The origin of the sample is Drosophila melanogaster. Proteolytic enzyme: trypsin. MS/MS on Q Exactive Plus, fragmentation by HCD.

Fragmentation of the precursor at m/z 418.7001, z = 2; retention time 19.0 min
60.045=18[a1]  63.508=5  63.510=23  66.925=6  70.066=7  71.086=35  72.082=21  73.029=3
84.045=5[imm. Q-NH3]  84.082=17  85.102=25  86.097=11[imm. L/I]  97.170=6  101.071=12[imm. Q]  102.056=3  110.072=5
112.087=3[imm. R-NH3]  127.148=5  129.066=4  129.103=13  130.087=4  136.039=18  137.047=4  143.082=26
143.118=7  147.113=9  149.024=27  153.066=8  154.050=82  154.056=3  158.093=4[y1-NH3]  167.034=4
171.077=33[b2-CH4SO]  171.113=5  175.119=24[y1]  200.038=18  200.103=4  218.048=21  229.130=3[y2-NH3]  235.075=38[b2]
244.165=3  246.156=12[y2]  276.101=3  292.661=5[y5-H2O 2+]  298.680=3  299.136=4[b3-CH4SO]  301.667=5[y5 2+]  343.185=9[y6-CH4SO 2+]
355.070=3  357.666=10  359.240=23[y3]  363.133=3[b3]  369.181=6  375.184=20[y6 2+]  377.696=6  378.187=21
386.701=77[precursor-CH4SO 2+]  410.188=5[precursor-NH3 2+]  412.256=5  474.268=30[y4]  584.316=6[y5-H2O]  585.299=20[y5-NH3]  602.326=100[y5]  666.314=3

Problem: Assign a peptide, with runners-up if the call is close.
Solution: SM(ox)QDLAR [firm, 99%]

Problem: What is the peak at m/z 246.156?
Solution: The peak at m/z 246.156 belongs to y2, i.e. the last 2 residues (AR), charge 1+.

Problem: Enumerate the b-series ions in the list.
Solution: b2 and b3.